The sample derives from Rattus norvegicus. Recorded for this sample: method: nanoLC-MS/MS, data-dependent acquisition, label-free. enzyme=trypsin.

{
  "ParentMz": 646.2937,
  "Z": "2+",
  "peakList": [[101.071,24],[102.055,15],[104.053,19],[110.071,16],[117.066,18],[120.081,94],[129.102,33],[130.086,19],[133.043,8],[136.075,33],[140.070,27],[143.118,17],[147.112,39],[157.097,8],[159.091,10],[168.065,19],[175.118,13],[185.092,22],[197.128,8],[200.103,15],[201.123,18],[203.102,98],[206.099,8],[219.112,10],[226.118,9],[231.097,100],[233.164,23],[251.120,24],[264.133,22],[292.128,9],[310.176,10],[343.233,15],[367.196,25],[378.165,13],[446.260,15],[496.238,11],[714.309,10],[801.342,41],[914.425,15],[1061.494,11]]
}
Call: TEFISSMEGYK [very high]
Modifications: none | Calculated monoisotopic mass: 1290.5802 Da | Error: -5.7 ppm | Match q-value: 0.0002 | Protein match: Gamma-glutamyl hydrolase (Ggh, Q62867) | Residues: 224-234 | Organism: Rattus norvegicus | Observed mass: 1290.573 Da | Residues whose order the peaks leave open: T1-E2, S6-M7
Fragment matches: {"b2": 231.097, "a2": 203.102, "immonium F": 120.081, "y7": 801.342, "y1": 147.112, "y1-H2O": 129.102, "immonium Y": 136.075, "y3": 367.196, "immonium M": 104.053, "y1-NH3": 130.086, "int. IS": 201.123, "y8": 914.425, "immonium E": 102.055, "b3": 378.165, "y4": 496.238, "y9": 1061.494, "y6": 714.309, "y2": 310.176}